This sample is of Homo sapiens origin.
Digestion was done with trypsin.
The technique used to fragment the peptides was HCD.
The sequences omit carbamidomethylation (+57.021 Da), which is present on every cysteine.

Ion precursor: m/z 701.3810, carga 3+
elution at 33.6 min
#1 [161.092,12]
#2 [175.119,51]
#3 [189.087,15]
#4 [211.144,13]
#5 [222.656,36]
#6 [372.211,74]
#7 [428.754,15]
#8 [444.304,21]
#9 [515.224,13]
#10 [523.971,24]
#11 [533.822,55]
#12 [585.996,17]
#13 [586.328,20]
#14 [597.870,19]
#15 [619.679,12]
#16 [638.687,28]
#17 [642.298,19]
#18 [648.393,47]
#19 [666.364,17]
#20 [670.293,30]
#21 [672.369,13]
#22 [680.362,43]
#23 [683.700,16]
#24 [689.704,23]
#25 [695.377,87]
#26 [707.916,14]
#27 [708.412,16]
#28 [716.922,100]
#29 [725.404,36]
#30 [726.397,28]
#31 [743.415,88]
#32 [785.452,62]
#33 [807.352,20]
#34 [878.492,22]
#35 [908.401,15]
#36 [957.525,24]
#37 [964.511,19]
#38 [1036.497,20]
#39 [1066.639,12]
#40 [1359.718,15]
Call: STGTWHHTKPLLPSDLRR
Chance of being right: 99%
Modified residues: none
Formula: C93H148N30O26
Precursor mass error: +1.5 ppm
Bonds covered: 13 of 17
Neutral mass: 2101.121 Da
Order not fixed by the main ion series: P10-L11, P13-D15, L16-R17
Labelled peaks:
  716.92 y(12)²⁺
  743.42 y(6)
  695.38 precursor-H2O³⁺
  372.21 y(6)²⁺
  785.45 y(13)²⁺
  533.82 y(9)²⁺
  175.12 y(1)
  648.39 y(11)²⁺
  680.36 b(12)²⁺
  222.66 y(3)²⁺
  725.40 y(6)-H2O
  670.29 b(6)
  638.69 y(16)³⁺
  957.53 y(16)²⁺
  878.49 y(14)²⁺
  444.30 y(3)
  1036.50 b(9)
  807.35 b(7)
  597.87 y(10)²⁺
  642.30 a(6)
  964.51 b(17)²⁺
  708.41 y(12)-NH3²⁺
  189.09 b(2)
  908.40 b(8)
  1359.72 b(12)
  428.75 y(7)²⁺
  707.92 y(12)-H2O²⁺
  672.37 y(17)³⁺
  515.22 b(5)-H2O
  211.14 int(PL)
  619.68 y(15)³⁺
  161.09 a(2)
  1066.64 y(9)